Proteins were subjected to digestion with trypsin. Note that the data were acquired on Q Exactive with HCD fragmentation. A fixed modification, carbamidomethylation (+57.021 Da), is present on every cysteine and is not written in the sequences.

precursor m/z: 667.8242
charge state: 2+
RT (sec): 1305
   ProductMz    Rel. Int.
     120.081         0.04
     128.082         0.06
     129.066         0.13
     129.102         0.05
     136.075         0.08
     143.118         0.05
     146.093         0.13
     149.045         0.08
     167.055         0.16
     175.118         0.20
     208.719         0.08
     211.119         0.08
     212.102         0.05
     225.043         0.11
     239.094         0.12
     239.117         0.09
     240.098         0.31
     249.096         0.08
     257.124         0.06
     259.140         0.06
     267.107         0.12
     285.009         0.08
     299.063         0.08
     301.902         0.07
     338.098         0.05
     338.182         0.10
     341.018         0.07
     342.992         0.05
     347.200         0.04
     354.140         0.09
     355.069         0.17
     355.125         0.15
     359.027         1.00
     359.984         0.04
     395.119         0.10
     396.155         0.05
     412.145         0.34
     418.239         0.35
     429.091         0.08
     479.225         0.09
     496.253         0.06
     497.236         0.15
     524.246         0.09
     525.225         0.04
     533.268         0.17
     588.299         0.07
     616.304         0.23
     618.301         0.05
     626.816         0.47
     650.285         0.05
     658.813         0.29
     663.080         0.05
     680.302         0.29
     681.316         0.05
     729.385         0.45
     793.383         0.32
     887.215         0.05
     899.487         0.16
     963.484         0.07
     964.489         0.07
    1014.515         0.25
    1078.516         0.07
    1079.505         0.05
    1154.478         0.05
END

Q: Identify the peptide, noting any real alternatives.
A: QQDGIIM(+15.99)DAATR
ID confidence: firm

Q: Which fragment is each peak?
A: 175.118 -> y1; 347.200 -> y3; 418.239 -> y4; 533.268 -> y5; 680.302 -> y6; 793.383 -> y7; 963.484 -> y9; 1078.516 -> y10; 257.124 -> b2; 259.140 -> y2-NH3; 616.304 -> y6-CH4SO; 729.385 -> y7-CH4SO; 899.487 -> y9-CH4SO; 1014.515 -> y10-CH4SO; 239.117 -> b2-H2O; 240.098 -> b2-NH3; 354.140 -> b3-H2O; 355.125 -> b3-NH3; 412.145 -> b4-NH3; 524.246 -> b5-H2O; 525.225 -> b5-NH3; 658.813 -> parent-H2O++; 964.489 -> y9 13C